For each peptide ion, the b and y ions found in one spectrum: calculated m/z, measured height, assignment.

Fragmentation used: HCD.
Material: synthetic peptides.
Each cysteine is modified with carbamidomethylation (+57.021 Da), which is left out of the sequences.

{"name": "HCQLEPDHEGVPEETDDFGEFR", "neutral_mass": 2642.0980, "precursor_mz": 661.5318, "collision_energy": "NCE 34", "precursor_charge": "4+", "mz": [175.119,298.097,322.187,328.164,426.155,451.230,508.251,509.214,539.240,573.735,602.246,651.780,655.320,668.282,764.828,765.335,770.347,829.349,880.362,885.374,986.421,988.419,994.900,1017.421,1115.464,1146.463,1203.485,1302.553], "intensity": [78,26,45,6,10,12,100,17,11,29,98,96,72,29,24,25,53,16,9,47,25,7,7,9,10,5,6,34], "assignment": ["y1","b2","y2","y5(2+)","b3","y3","y4","b8(2+)","b4","b9(2+)","b10(2+)","b11(2+)","y5","b5","b13(2+)","b6","y6","b14(2+)","b7","y7","y8","y17(2+)","b17(2+)","b8","y9","b9","b10","b11"]}

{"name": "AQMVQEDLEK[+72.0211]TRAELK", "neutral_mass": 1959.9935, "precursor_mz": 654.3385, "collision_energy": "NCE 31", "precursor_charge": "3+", "mz": [147.113,200.103,260.197,331.143,359.216,389.239,430.212,459.274,460.277,558.270,580.338,616.378,637.851,673.319,687.313,702.372,717.425,751.369,766.402,815.936,881.456,917.541,945.485,1046.584,1159.668,1274.695,1403.738,1531.796,1630.865], "intensity": [17,100,20,27,1,3,2,2,2,1,6,7,9,1,1,13,7,1,29,25,51,8,1,10,4,7,9,2,1], "assignment": ["y1","b2","y2","b3","y6(2+)","y3","b4","y7(2+)","y4","b5","y9(2+)","y5","y10(2+)","b11(2+)","b6","y11(2+)","y6","b12(2+)","y12(2+)","y13(2+)","y14(2+)","y7","y15(2+)","y8","y9","y10","y11","y12","y13"]}

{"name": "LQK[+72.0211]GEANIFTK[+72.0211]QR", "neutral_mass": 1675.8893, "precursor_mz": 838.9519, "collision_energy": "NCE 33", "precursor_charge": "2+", "mz": [175.119,242.150,303.178,442.266,499.287,503.294,604.341,718.381,751.410,864.494,978.537,1049.574,1178.616,1235.638,1435.754], "intensity": [19,22,13,19,3,12,25,5,57,18,33,47,25,100,66], "assignment": ["y1","b2","y2","b3","b4","y3","y4","y11(2+)","y5","y6","y7","y8","y9","y10","y11"]}

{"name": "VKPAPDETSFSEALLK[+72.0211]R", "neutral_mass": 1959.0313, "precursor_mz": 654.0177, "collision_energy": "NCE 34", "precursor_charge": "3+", "mz": [175.119,228.171,244.663,301.205,336.724,375.235,396.261,488.319,601.403,608.340,672.440,737.383,782.896,801.483,818.415,838.430,888.515,925.463,1035.583,1072.531,1122.615,1159.563,1223.663,1288.606,1359.643,1467.733,1564.785], "intensity": [42,18,3,3,2,47,3,88,78,6,100,6,5,52,2,4,78,14,20,8,15,5,5,6,7,4,3], "assignment": ["y1","b2","y3(2+)","y4(2+)","y5(2+)","y2","b4","y3","y4","b6","y5","b7","y13(2+)","y6","y14(2+)","b8","y7","b9","y8","b10","y9","b11","y10","b12","b13","y12","y13"]}

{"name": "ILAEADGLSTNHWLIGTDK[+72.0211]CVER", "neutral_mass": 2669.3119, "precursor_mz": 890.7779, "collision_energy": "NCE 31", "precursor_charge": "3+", "mz": [175.119,227.175,298.213,304.162,427.255,563.261,611.807,631.824,763.377,783.425,1029.507,1036.473,1408.686], "intensity": [50,100,25,9,3,6,11,8,11,4,6,4,2], "assignment": ["y1","b2","b3","y2","b4","y4","b12(2+)","y10(2+)","y5","b8","y17(2+)","y8","b13"]}

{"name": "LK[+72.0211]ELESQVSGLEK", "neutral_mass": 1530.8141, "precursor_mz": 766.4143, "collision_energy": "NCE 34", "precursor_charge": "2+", "mz": [147.113,276.155,314.207,389.239,443.250,446.261,533.293,556.334,572.298,632.361,685.377,709.872,760.420,772.409,847.452,900.467,976.495,1089.579,1218.621,1418.737], "intensity": [13,12,92,7,77,29,63,7,7,28,3,3,9,2,57,3,51,65,100,5], "assignment": ["y1","y2","b2","y3","b3","y4","y5","b4","b10(2+)","y6","b5","y12(2+)","y7","b6","y8","b7","y9","y10","y11","y12"]}

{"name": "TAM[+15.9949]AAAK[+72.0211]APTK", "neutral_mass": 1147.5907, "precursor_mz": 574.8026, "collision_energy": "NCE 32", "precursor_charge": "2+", "mz": [147.113,173.092,248.160,308.687,320.127,344.205,345.213,367.181,379.724,391.165,402.700,415.243,416.250,451.226,462.202,488.760,524.279,533.239,616.366,687.404,733.355,758.441,804.392,829.478,976.513,1047.550], "intensity": [15,40,7,2,27,4,79,1,1,14,1,1,44,1,7,32,2,3,39,83,4,83,2,100,21,1], "assignment": ["y1","b2","y2","y5(2+)","b3","y6(2+)","y3","b7(2+)","y7(2+)","b4","b8(2+)","y8(2+)","y4","b9(2+)","b5","y9(2+)","y10(2+)","b6","y5","y6","b7","y7","b8","y8","y9","y10"]}

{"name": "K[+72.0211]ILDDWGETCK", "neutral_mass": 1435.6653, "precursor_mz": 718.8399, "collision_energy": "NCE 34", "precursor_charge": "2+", "mz": [147.113,314.207,427.292,542.318,594.255,657.345,1029.489], "intensity": [21,100,31,7,19,5,6], "assignment": ["y1","b2","b3","b4","y5","b5","b8"]}

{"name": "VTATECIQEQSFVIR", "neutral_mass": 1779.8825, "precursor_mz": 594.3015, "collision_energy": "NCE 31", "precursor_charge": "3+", "mz": [175.119,194.139,201.123,288.203,373.208,387.271,534.340,621.372,662.281,749.430,841.414,878.473,1006.532,1119.616,1408.689], "intensity": [100,1,45,15,16,12,19,40,11,62,8,48,18,2,1], "assignment": ["y1","y3(2+)","b2","y2","b4","y3","y4","y5","b6","y6","y14(2+)","y7","y8","y9","y11"]}

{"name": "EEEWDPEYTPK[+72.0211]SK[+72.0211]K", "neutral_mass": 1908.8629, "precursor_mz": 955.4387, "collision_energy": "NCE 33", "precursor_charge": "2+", "mz": [147.113,259.092,347.229,388.135,434.261,574.214,611.322,634.377,689.241,731.430,832.477,995.541,1124.583,1221.636,1336.663,1522.742], "intensity": [8,30,8,25,24,4,12,5,6,98,31,22,9,100,18,4], "assignment": ["y1","b2","y2","b3","y3","b4","y9(2+)","y4","b5","y5","y6","y7","y8","y9","y10","y11"]}

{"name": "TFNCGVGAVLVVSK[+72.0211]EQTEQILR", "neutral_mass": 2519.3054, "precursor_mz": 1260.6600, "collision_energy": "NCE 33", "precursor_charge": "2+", "mz": [175.119,249.123,288.203,363.166,401.287,529.346,580.218,658.388,736.308,759.436,887.495,1016.537,1216.653,1303.685,1402.754,1501.822,1614.906,1713.974,1785.012,1842.033,1941.102,1998.123], "intensity": [37,14,16,6,10,25,3,12,7,15,28,24,23,100,94,70,87,38,10,56,6,12], "assignment": ["y1","b2","y2","b3","y3","y4","b5","y5","b7","y6","y7","y8","y9","y10","y11","y12","y13","y14","y15","y16","y17","y18"]}

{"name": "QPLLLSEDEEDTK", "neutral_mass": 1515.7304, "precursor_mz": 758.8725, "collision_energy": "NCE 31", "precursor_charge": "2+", "mz": [147.113,226.119,248.160,339.203,363.187,433.175,492.230,533.233,589.775,621.273,694.843,736.300,865.342,896.472,952.374,1065.458,1154.558,1178.542,1291.626,1388.679], "intensity": [100,59,76,16,21,2,3,1,5,37,11,22,16,5,59,64,4,21,12,2], "assignment": ["y1","b2","y2","b3","y3","y7(2+)","y4","y9(2+)","y10(2+)","y5","y12(2+)","y6","y7","b8","y8","y9","b10","y10","y11","y12"]}